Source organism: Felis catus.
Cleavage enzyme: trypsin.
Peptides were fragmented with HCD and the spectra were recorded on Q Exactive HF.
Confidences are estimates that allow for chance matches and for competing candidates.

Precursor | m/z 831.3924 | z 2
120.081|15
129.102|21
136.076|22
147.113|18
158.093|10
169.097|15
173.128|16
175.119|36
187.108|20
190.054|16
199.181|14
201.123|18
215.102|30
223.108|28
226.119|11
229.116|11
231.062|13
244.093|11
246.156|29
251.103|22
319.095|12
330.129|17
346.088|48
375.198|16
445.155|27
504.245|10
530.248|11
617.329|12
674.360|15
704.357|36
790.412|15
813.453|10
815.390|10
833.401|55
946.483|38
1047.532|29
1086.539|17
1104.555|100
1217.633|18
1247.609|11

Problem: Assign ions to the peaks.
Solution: 158.09 [y1-NH3] | 173.13 [SL-CO internal] | 175.12 [y1] | 187.11 [a2] | 201.12 [SL internal] | 215.10 [b2] | 229.12 [DL internal] | 231.06 [DD internal] | 246.16 [y2] | 330.13 [b3] | 346.09 [DDD internal] | 375.20 [y3] | 445.16 [b4] | 504.25 [y4] | 617.33 [y5] | 704.36 [y6] | 815.39 [y7-H2O] | 833.40 [y7] | 946.48 [y8] | 1047.53 [y9] | 1086.54 [y10-H2O] | 1104.56 [y10] | 1217.63 [y11]

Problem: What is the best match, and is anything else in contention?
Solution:
1) VDDDLGTIESLEEAR: 0.99

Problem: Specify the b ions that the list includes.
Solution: b2, b3 and b4.